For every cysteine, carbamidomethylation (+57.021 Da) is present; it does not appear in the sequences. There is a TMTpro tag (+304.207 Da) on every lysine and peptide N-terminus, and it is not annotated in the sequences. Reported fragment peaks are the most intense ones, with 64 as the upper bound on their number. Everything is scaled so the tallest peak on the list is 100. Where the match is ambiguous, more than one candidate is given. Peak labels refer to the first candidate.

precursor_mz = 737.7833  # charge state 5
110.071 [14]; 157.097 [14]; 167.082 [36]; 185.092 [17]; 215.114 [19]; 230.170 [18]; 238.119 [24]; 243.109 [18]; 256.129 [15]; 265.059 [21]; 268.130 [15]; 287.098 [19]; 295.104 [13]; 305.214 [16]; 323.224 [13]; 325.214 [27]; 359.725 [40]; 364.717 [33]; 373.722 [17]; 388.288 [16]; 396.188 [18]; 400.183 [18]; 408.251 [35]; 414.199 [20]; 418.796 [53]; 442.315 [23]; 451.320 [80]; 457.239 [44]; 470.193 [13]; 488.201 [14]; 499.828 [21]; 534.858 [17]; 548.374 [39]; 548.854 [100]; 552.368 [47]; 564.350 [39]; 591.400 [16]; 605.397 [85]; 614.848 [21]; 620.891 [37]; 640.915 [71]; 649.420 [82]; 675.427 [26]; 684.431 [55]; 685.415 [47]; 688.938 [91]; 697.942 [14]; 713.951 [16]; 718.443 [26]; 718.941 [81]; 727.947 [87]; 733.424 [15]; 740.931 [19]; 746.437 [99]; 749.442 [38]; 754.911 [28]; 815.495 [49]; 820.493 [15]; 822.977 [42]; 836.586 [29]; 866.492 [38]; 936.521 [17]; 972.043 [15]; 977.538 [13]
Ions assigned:
m/z 548.85: b4 2+
m/z 727.95: b8 2+
m/z 605.40: b5 2+
m/z 649.42: y3
m/z 718.94: b8-H2O 2+
m/z 451.32: y1
m/z 640.92: b6 2+
m/z 684.43: b7 2+
m/z 418.80: b2 2+
m/z 815.50: y5-H3PO4
m/z 552.37: y2
m/z 457.24: y5 2+
m/z 359.73: y4-H3PO4 2+
m/z 167.08: int. SP-H2O
m/z 408.25: y5-H3PO4 2+
m/z 836.59: b2
m/z 325.21: y3 2+
m/z 718.44: y4-H3PO4
m/z 675.43: b7-H2O 2+
m/z 238.12: int. PGT-H2O
m/z 265.06: int. PS[Phospho]
m/z 614.85: y10-H3PO4 2+
m/z 414.20: int. PGTAS
m/z 185.09: int. SP
m/z 305.21: whole tag
m/z 256.13: int. PGT
m/z 157.10: int. SP-CO
m/z 488.20: int. PSTSD
Interpretation: KVPYLASSPSTSDGGTDSPGTASPS[Phospho]PTK (90%)
Mods: phosphorylation on S25 | Chemical formula: C138[13C]21H258N33[15N]6O57P | Protein: BTB/POZ domain-containing protein KCTD3 (KCTD3, Q9Y597) | Residues: 769-796 | Organism: Homo sapiens | Observed mass: 3683.880 Da | Order not shown by the fragments: K1-V2, P3-Y4, P9-S23, P24-S25

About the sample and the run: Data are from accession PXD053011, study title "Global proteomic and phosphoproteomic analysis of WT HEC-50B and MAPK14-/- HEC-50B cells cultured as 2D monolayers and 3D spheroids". The biological material was derived from Homo sapiens. Sample details: strain: HEC-50B; material: cells; time: 12 days culture; extract: phosphopeptides (Fe-NTA enrichment); mixed conditions: wild type and MAPK14 knockout, 2D monolayer and 3D spheroid; fraction: 2. enzyme=trypsin. Precursors were fragmented using HCD; instrument: Orbitrap Exploris 480.